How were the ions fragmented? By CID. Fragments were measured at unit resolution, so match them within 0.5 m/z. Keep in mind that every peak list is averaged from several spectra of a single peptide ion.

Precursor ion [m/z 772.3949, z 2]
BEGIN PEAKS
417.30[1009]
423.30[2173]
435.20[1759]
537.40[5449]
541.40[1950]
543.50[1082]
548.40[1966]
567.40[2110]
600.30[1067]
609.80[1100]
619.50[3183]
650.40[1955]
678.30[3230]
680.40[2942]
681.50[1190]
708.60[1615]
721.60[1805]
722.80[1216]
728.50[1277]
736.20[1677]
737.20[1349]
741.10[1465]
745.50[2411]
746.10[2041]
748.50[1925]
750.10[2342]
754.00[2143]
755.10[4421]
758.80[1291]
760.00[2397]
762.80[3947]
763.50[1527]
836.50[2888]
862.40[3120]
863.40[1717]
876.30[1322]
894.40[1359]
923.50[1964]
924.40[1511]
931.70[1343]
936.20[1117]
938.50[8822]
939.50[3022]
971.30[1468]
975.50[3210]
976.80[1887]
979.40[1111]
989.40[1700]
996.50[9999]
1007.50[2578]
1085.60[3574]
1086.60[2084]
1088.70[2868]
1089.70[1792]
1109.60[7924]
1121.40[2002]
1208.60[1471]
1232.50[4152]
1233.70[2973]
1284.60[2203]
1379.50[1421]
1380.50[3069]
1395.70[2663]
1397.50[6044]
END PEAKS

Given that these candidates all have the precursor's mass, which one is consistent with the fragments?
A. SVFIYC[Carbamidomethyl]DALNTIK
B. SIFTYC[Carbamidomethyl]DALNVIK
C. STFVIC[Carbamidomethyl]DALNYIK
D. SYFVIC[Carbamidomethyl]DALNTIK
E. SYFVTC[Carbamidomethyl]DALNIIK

Option C.

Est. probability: 99%
Peak annotations:
417.30,b(4)-H2O
423.30,y(3)
435.20,b(4)
537.40,y(4)
548.40,b(5)
650.40,y(5)
678.30,y(11)²⁺
680.40,a(6)
763.50,p-H2O²⁺
836.50,y(7)
894.40,b(8)
989.40,b(9)-H2O
996.50,y(8)
1007.50,b(9)
1109.60,y(9)
1121.40,b(10)
1208.60,y(10)
1284.60,b(11)